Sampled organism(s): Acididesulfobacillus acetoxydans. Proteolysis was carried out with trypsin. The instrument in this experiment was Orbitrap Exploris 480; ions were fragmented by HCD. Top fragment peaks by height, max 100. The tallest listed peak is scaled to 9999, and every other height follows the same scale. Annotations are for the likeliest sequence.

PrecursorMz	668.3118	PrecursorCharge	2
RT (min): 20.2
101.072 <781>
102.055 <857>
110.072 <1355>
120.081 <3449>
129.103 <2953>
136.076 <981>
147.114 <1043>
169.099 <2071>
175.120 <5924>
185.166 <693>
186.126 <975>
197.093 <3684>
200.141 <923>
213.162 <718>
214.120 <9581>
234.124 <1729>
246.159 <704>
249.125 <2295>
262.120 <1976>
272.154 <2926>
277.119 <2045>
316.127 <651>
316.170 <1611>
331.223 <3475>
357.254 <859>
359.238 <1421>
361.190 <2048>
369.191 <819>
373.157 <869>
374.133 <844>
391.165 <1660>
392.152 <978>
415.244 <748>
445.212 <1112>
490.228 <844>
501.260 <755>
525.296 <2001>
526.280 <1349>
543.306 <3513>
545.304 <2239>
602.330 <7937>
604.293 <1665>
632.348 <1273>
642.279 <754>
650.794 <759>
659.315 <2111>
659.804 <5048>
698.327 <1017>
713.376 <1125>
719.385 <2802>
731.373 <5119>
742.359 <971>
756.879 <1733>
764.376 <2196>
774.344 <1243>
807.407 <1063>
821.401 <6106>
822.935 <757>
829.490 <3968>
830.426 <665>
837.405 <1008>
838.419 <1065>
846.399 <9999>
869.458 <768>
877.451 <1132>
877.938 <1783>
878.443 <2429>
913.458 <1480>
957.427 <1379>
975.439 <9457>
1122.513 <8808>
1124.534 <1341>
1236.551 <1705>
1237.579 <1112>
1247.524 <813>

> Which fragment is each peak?
846.399: y8, 214.120: b2, 975.439: y9, 1122.513: y10, 602.330: y6, 175.120: y1, 731.373: y7, 659.804: precursor-NH3²⁺, 197.093: b2-NH3, 120.081: Imm-F, 249.125: int(FE-CO), 545.304: y5, 659.315: precursor-H2O²⁺, 361.190: b3, 277.119: int(FE), 262.120: int(NF), 234.124: int(NF-CO), 1236.551: y11, 391.165: int(NFE), 359.238: y3, 957.427: y9-H2O, 186.126: a2, 102.055: Imm-E, 490.228: b4

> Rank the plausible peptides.
* VNFEDEGGEALR (0.90)

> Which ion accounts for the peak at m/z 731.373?
You are looking at y7 at m/z 731.373, which corresponds to the last 7 residues (EGGEALR), charge 1+.

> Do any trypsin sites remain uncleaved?
Missed sites: 0.

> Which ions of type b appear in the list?
b2, b3 and b4.